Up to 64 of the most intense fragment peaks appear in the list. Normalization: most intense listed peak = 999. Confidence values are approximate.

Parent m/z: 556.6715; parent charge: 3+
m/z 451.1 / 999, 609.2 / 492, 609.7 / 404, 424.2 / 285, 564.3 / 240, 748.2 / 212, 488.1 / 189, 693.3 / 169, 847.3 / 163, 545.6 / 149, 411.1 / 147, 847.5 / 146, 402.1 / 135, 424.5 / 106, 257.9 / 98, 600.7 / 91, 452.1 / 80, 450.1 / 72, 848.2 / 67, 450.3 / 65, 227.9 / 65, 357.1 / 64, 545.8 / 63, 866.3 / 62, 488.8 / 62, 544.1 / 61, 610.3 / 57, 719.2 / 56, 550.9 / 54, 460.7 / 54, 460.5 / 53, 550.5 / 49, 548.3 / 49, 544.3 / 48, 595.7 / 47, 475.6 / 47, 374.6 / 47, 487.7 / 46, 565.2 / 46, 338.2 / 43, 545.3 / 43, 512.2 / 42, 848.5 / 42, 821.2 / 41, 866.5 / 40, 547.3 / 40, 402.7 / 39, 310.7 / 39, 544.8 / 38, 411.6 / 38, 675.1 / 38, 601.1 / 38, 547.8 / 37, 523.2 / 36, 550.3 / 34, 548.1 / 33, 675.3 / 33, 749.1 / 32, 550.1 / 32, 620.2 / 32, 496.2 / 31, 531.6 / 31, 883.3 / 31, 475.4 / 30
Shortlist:
1) [TMTpro]-MLAQVQELK[TMTpro]: very strong, 99%
Monoisotopic mass: 1666.9937 Da
Share of listed intensity explained: 54%
Bonds covered: 6 of 8
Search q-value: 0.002
Source protein: E3 ubiquitin-protein ligase TRIM71 (TRIM71, Q2Q1W2)
Residues: 437-445
Neutral mass: 1666.993 Da
Peak labels:
m/z 451.1 / 999 [y1], 609.2 / 492 [b8++], 609.7 / 404 [n/a], 424.2 / 285 [b5++], 564.3 / 240 [y2], 748.2 / 212 [b4], 488.1 / 189 [b6++], 693.3 / 169 [y3], 847.3 / 163 [b5], 545.6 / 149 [n/a], 411.1 / 147 [y4++], 847.5 / 146 [n/a], 402.1 / 135 [y4-H2O++], 424.5 / 106 [n/a], 257.9 / 98 [n/a], 600.7 / 91 [b8-H2O++ or b8-NH3++], 452.1 / 80 [y1 13C], 450.1 / 72 [n/a], 848.2 / 67 [n/a], 450.3 / 65 [n/a], 227.9 / 65 [n/a], 357.1 / 64 [n/a], 545.8 / 63 [n/a], 866.3 / 62 [n/a], 488.8 / 62 [n/a], 544.1 / 61 [n/a], 610.3 / 57 [n/a], 719.2 / 56 [n/a], 550.9 / 54 [n/a], 460.7 / 54 [n/a], 460.5 / 53 [n/a], 550.5 / 49 [n/a], 548.3 / 49 [n/a], 544.3 / 48 [n/a], 595.7 / 47 [n/a], 475.6 / 47 [n/a], 374.6 / 47 [n/a], 487.7 / 46 [n/a], 565.2 / 46 [y2 13C], 338.2 / 43 [n/a], 545.3 / 43 [n/a], 512.2 / 42 [n/a], 848.5 / 42 [n/a], 821.2 / 41 [y4], 866.5 / 40 [n/a], 547.3 / 40 [n/a], 402.7 / 39 [n/a], 310.7 / 39 [n/a], 544.8 / 38 [n/a], 411.6 / 38 [n/a], 675.1 / 38 [n/a], 601.1 / 38 [n/a], 547.8 / 37 [n/a], 523.2 / 36 [n/a], 550.3 / 34 [n/a], 548.1 / 33 [n/a], 675.3 / 33 [n/a], 749.1 / 32 [b4 13C], 550.1 / 32 [n/a], 620.2 / 32 [b3], 496.2 / 31 [n/a], 531.6 / 31 [n/a], 883.3 / 31 [n/a], 475.4 / 30 [n/a]

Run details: Biological source: Homo sapiens. The sample: material: pluripotent stem cell chromatin; extract: anti-PCGF3+5 chromatin immunoprecipitation (RIME). The sample was digested using trypsin. Setup: Orbitrap Fusion Lumos, CID. Fragments were measured at unit resolution, so match them within 0.5 m/z.